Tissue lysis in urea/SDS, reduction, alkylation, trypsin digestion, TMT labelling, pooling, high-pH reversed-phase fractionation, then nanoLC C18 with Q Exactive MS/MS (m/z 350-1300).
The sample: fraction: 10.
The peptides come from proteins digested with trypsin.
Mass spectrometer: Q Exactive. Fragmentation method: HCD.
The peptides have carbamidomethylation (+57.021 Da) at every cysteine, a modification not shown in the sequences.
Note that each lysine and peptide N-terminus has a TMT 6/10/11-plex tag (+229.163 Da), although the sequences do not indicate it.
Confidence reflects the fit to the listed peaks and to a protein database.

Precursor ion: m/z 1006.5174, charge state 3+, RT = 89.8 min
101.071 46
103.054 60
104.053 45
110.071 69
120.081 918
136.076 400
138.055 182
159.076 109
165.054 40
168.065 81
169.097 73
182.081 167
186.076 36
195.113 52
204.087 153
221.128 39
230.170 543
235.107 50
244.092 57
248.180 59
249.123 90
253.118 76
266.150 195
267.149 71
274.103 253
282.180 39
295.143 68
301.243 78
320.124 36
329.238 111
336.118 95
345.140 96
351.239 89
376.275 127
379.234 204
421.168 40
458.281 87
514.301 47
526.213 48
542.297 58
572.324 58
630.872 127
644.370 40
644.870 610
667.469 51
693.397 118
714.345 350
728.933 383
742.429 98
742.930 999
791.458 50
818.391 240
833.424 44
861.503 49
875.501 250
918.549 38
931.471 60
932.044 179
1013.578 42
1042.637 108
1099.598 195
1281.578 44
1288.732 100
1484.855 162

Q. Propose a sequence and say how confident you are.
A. VENMDLKPVPPALYGDFFTGDAY
Est. probability: 99%
Alternatives: none close

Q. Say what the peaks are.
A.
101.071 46 ?
103.054 60 ?
104.053 45 imm. M
110.071 69 ?
120.081 918 imm. F
136.076 400 imm. Y
138.055 182 ?
159.076 109 int. TG
165.054 40 ?
168.065 81 ?
169.097 73 int. PA
182.081 167 y1
186.076 36 ?
195.113 52 int. PP
204.087 153 ?
221.128 39 int. FT-CO
230.170 543 tag ion
235.107 50 y2-H2O
244.092 57 int. EN
248.180 59 ?
249.123 90 int. FT
253.118 76 y2
266.150 195 int. PPA
267.149 71 int. FF-CO
274.103 253 int. TGD
282.180 39 int. PAL
295.143 68 int. FF
301.243 78 a1
320.124 36 int. GDF
329.238 111 b1
336.118 95 int. YGD
345.140 96 int. TGDA
351.239 89 ?
376.275 127 ?
379.234 204 int. PPAL
421.168 40 int. FTGD
458.281 87 b2
514.301 47 ?
526.213 48 y5
542.297 58 int. PPALY
572.324 58 b3
630.872 127 ?
644.370 40 ?
644.870 610 b7^2
667.469 51 int. LKPV
693.397 118 b8^2
714.345 350 ?
728.933 383 ?
742.429 98 ?
742.930 999 b9^2
791.458 50 b10^2
818.391 240 b5
833.424 44 ?
861.503 49 ?
875.501 250 b12^2
918.549 38 ?
931.471 60 b6
932.044 179 b13^2
1013.578 42 b14^2
1042.637 108 ?
1099.598 195 b16^2
1281.578 44 ?
1288.732 100 b7
1484.855 162 b9

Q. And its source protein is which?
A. Scinderin like a (scinla, A0A669CPR6), residues 20 to 42.

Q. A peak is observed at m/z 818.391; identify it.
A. m/z 818.391 is b5: the first 5 residues (VENMD), charge 1+.

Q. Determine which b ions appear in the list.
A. b1, b2, b3, b5, b6, b7, b8, b9, b10, b12, b13, b14 and b16.

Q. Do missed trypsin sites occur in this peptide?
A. No site was missed.